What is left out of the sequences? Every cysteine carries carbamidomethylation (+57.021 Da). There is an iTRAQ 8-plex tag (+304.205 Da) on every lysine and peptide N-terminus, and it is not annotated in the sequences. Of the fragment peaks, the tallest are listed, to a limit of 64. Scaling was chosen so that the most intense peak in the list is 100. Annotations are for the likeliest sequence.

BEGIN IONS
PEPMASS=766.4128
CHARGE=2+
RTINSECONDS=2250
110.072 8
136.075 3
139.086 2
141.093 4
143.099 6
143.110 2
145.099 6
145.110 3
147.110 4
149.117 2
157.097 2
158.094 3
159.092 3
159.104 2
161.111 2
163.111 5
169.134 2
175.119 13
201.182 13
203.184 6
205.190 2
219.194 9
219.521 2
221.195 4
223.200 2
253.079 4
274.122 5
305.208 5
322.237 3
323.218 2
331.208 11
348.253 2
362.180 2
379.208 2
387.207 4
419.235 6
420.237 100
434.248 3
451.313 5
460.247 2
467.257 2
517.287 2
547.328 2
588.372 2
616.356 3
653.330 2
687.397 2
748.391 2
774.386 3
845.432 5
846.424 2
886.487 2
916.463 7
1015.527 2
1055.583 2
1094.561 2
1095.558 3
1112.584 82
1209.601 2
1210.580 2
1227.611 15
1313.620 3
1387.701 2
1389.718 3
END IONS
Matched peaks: 175.119 -> y1, 331.208 -> y3, 460.247 -> y4, 774.386 -> y7, 845.432 -> y8, 916.463 -> y9, 1015.527 -> y10, 1112.584 -> y11, 420.237 -> b1, 517.287 -> b2, 616.356 -> b3, 687.397 -> b4, 886.487 -> b7, 158.094 -> y1-17, 1094.561 -> y11-18, 1095.558 -> y11-17, 588.372 -> a3, 157.097 -> int(GV), 467.257 -> int(PVAAGA), 159.092 -> imm W
Candidate: DPVAAGAWEGVR [0.99]
PTMs: only the fixed ones
Calculated mass: 1530.8097 Da
Backbone bonds with an ion: 9 of 11
Order not shown by the fragments: G6-A7, G10-V11

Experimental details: The biological material was derived from Penaeus vannamei. The sample: material: hepatopancreas; treatment: white spot syndrome virus infection; time: 12 h post infection. The digesting enzyme was trypsin. The instrument used was Q Exactive HF.